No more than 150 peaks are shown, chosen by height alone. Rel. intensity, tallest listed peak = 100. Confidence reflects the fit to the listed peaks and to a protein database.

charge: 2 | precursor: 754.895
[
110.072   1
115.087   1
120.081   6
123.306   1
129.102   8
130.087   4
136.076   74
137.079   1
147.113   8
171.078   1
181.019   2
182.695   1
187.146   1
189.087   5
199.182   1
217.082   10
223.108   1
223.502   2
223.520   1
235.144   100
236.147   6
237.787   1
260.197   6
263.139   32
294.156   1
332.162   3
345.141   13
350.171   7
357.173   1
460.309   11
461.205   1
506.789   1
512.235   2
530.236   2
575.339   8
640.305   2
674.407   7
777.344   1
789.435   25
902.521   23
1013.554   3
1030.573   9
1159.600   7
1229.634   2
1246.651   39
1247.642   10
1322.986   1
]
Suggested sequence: YVSEQIDVDSILK, near certain, 99%
Backbone bonds with an ion: 10 of 12; From protein: Cobyrinate a,c-diamide synthase (cbiA, A0A060HGA2); Location: 217-229; Organism: Nitrososphaera viennensis
Matched peaks: 147.113: y1 | 260.197: y2 | 460.309: y4 | 575.339: y5 | 674.407: y6 | 789.435: y7 | 902.521: y8 | 1030.573: y9 | 1246.651: y11 | 263.139: b2 | 350.171: b3 | 129.102: y1-18 | 130.087: y1-17 | 1013.554: y9-17 | 506.789: y9-18^2+ | 1229.634: y11-17 | 332.162: b3-18 | 461.205: b4-18 | 235.144: a2 | 189.087: int SE-28 | 217.082: int SE | 345.141: int SEQ | 136.076: Y immonium | 137.079: Y immonium isotope | 236.147: a2 isotope

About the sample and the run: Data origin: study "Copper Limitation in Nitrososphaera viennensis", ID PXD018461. Material from Nitrososphaera viennensis EN76 was analysed. Sample details: strain: EN76; material: cells; treatment: copper limitation (TETA chelator); time: 13 days; extract: TRIzol protein extract. The peptides come from proteins digested with trypsin. What were the spectra measured on? Q Exactive Plus. These are deconvoluted peaks, so an ion of higher charge, the precursor included, can appear at its 1+ m/z.